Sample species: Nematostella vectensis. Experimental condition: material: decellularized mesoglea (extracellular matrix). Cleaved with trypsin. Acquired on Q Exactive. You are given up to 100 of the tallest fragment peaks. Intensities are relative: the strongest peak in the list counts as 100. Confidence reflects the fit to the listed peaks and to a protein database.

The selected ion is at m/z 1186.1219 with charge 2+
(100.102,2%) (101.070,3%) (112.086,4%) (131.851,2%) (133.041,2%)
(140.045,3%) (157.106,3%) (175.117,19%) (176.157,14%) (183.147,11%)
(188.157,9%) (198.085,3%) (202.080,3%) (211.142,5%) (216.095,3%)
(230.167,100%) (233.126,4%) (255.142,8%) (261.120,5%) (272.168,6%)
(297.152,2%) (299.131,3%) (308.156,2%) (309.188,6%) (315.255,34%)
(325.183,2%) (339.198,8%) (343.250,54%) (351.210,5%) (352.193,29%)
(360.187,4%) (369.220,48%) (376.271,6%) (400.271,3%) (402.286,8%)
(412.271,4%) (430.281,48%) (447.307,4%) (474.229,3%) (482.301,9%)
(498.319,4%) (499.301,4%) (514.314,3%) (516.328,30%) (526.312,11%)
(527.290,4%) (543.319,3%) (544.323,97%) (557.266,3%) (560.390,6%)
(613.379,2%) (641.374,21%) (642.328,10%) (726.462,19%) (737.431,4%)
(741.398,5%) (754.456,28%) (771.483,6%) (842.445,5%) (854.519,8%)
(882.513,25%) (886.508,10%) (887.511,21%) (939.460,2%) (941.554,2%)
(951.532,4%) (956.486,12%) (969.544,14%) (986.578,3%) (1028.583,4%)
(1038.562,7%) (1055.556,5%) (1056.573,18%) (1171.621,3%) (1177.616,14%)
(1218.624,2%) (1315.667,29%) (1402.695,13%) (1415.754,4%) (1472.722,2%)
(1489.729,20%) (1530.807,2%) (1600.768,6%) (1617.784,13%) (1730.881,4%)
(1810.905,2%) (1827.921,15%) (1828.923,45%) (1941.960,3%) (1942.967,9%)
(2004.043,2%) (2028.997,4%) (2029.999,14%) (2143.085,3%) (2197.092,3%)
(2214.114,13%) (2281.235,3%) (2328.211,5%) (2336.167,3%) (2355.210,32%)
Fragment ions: y1 +R 175.117 | y2 +P 272.168 | y3 +P 369.220 | y4 +L 482.301 | y5 +C[Carbamidomethyl] 642.328 | y6 +V 741.398 | y7 +T 842.445 | y8 +N 956.486 | y9 +V 1055.556 | y10 +Y 1218.624 | y11 +P 1315.667 | y12 +S 1402.695 | y13 +S 1489.729 | y14 +Q 1617.784 | y15 +I 1730.881 | y16 +P 1827.921 | y17 +N 1941.960 | y18 +S 2028.997 | b1 +[TMT6plex]-L 343.250 | b2 +S 430.281 | b3 +N 544.323 | b4 +P 641.374 | b5 +I 754.456 | b6 +Q 882.513 | b7 +S 969.544 | b8 +S 1056.573 | b11 +PYV 1415.754 | y1-18 157.106 | y2-17 255.142 | y3-18 351.210 | y3-17 352.193 | y8-17 939.460 | y14-17 1600.768 | y16-17 1810.905 | b2-18 412.271 | b3-18 526.312 | b5-17 737.431 | b7-18 951.532 | b8-18 1038.562 | a1 315.255 | a2 402.286 | a3 516.328 | a4 613.379 | a5 726.462 | a6 854.519 | a7 941.554 | a8 1028.583 | p-17^2 1177.616 | int PI-28 183.147 | int QS-18 198.085 | int SN 202.080 | int PI 211.142 | int QS 216.095 | int PY-28 233.126 | int PY 261.120 | int SNP 299.131 | int NPI 325.183 | int PIQ 339.198 | int PYV 360.187 | int PYVN 474.229 | imm(Q) 101.070 | imm(R-17) 112.086 | imm(C(cam)) 133.041 | tag ion 230.167
Proposed peptide: [TMT6plex]-LSNPIQSSPYVNTVC[Carbamidomethyl]LPPR 90%
Theoretical neutral mass: 2370.2569 Da
Error: -11.6 ppm
Backbone bonds with an ion: 18 of 18
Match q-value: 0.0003
Source protein: Peptidase S1 domain-containing protein (NEMVEDRAFT_v1g26281, A7S377)
Residues: 77-95
Precursor neutral mass: 2370.229 Da